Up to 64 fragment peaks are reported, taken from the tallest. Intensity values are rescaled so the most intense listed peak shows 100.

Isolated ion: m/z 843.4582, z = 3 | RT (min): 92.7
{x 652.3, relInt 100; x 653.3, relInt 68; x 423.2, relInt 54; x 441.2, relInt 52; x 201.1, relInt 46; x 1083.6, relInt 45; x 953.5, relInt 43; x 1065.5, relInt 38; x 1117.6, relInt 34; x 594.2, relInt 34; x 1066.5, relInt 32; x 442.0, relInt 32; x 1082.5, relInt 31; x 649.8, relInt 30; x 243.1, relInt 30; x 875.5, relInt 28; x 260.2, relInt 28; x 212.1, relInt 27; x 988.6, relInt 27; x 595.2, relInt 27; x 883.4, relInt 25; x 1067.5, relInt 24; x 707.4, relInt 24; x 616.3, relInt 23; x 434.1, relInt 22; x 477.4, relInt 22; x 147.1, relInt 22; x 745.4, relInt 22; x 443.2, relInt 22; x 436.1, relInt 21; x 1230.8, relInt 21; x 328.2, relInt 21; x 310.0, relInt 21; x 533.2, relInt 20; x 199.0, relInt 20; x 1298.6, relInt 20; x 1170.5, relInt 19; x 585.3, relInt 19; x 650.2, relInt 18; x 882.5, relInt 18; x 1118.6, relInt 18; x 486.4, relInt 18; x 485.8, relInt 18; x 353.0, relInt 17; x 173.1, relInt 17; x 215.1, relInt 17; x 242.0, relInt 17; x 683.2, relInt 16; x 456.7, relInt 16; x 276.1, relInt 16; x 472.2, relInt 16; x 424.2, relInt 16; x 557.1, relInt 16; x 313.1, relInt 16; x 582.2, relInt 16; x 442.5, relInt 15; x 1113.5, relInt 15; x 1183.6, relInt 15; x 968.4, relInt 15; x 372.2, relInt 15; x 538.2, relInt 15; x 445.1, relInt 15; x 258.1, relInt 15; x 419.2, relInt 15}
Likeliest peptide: [Carbamidomethyl]-KPLHYAADC[Carbamidomethyl]GQLEILEFLLLK - weak; or KPLH[Carbamidomethyl]YAADC[Carbamidomethyl]GQLEILEFLLLK - very weak
Matched peaks (best match): y1+ (147.1); y2-NH3+ (243.1); y2+ (260.2); b8++ (477.4); y4+ (486.4); b4+ (533.2); b9++ (557.1); y10++ or y5-NH3+ (616.3); b11++ (649.8); y6-NH3+ (745.4); y7+ (875.5); b8+ (953.5); y8+ (988.6); b9+ (1113.5); y9+ (1117.6); y9+ iso1 (1118.6); b10+ (1170.5); y10+ (1230.8); b11+ (1298.6)

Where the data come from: Protease for the digest: trypsin. Which fragmentation method? HCD. Fragment m/z values are accurate only to about 0.5.